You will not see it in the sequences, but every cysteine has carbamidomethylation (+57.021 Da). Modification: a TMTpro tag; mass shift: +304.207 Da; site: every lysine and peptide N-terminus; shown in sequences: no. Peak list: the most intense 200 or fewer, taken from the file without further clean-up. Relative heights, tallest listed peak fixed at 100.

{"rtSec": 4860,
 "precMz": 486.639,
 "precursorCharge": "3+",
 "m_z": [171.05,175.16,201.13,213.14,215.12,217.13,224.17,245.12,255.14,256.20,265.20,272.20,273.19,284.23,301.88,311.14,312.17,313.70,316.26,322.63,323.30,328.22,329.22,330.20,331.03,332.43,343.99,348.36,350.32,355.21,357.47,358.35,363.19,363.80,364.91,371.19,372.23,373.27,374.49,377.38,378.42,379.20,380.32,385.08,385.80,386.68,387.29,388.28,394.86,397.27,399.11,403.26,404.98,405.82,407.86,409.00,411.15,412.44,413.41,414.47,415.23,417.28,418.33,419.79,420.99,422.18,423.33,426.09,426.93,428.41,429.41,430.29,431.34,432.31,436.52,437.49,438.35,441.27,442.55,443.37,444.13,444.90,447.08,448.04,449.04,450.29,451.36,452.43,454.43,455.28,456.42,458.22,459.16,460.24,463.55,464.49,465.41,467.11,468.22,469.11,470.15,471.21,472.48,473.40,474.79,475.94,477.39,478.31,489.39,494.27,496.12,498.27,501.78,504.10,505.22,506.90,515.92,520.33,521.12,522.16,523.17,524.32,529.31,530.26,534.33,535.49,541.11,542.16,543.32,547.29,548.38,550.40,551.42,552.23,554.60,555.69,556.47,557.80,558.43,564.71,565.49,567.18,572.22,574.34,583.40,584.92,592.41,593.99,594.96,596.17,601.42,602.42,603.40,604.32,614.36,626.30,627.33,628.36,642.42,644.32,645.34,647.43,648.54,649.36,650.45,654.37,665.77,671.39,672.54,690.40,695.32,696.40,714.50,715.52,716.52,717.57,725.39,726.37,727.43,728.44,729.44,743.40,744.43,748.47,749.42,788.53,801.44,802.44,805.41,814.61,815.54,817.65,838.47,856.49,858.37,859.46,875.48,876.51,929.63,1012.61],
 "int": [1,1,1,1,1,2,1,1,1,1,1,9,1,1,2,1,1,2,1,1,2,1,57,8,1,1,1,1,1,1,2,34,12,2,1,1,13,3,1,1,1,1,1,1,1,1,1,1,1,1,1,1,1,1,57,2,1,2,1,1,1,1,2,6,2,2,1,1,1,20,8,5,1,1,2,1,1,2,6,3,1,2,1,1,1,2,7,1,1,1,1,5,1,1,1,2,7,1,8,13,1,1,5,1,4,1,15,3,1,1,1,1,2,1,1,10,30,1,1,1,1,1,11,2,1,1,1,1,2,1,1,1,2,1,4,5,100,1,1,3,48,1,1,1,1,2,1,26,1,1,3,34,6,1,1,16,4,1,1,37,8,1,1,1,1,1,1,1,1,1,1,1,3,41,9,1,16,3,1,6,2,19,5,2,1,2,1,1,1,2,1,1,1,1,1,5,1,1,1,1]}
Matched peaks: 272.20 [y2 +PR], 329.22 [y3 +G], 428.41 [y4 +V], 529.31 [y5 +T], 644.32 [y6 +D], 743.40 [y7 +V], 372.23 [y7++], 418.33 [b1 +L], 602.42 [b3 +AL], 715.52 [b4 +L], 358.35 [b4++], 814.61 [b5 +V], 407.86 [b5++], 465.41 [b6++ +D], 515.92 [b7++ +T], 565.49 [b8++ +V], 593.99 [b9++ +G], 626.30 [y6-H2O], 313.70 [y6-H2O++], 725.39 [y7-H2O], 363.19 [y7-H2O++], 419.79 [y8-H2O++], 506.90 [b7-H2O++], 556.47 [b8-H2O++], 530.26 [y5 iso1], 603.40 [b3 iso1], 645.34 [y6 iso1], 716.52 [b4 iso1], 744.43 [y7 iso1], 815.54 [b5 iso1]
Interpretation: LALLVDTVGPR (prob. 0.99)
Formula: C60[13C]7H117N15[15N]2O18 | Matched intensity: 69% | Bond coverage: 8 of 10 | Taxon: Homo sapiens

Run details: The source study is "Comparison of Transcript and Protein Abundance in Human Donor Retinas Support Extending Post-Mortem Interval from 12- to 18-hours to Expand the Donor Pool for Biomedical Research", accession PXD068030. Organism: Homo sapiens. Sample details: material: retina (macular punch inferior to fovea); mixed in multiplex: post-mortem interval 12 h and 18 h, 7 donors; fraction: high pH fraction 32% acetonitrile. Proteins were proteolysed with trypsin. For these measurements the instrument was Orbitrap Eclipse and fragmentation was done by CID. The fragment scans are low resolution (about ±0.5 m/z).